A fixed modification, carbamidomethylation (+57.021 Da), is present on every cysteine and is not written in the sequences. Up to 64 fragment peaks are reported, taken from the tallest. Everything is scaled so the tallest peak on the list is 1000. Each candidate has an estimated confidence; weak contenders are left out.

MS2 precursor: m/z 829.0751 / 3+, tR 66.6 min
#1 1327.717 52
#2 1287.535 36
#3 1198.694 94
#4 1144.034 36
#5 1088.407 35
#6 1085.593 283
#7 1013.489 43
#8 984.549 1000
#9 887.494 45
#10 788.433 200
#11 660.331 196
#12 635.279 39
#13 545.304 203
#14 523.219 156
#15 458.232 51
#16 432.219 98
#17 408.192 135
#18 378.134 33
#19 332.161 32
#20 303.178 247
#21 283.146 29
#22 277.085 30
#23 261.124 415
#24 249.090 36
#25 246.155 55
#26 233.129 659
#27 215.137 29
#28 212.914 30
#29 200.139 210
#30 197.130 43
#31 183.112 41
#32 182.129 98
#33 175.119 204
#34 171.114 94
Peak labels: y(1) +R = 175.12; y(2) +A = 246.16; y(3) +G = 303.18; y(4) +E = 432.22; y(5) +I = 545.30; y(6) +D = 660.33; y(7) +K = 788.43; y(8) +V = 887.49; y(9) +P = 984.55; y(10) +T = 1085.59; y(12) +EL = 1327.72; y(18) 2+ = 1013.49; b(2) +KA = 200.14; b(11) = 1287.54; b(2)-H2O = 182.13; b(2)-NH3 = 183.11; int. PV = 197.13; int. LT = 215.14; int. PY-CO = 233.13; int. M[Oxidation]T = 249.09; int. PY = 261.12; int. APY = 332.16; int. PYF = 408.19; int. PYFD = 523.22
Peptide candidates:
* KAPYFDGM[Oxidation]TMELTPVKDIEGAR | uncertain
* KAPYFDGMTM[Oxidation]ELTPVKDIEGAR | outside chance
The doubt is over which residue is modified.
Neutral mass: 2484.203 Da

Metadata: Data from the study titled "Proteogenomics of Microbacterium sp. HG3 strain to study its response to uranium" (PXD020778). The sample derives from Microbacterium sp. Sample conditions: strain: HG3. The protease used was trypsin. These spectra were measured on Q Exactive HF.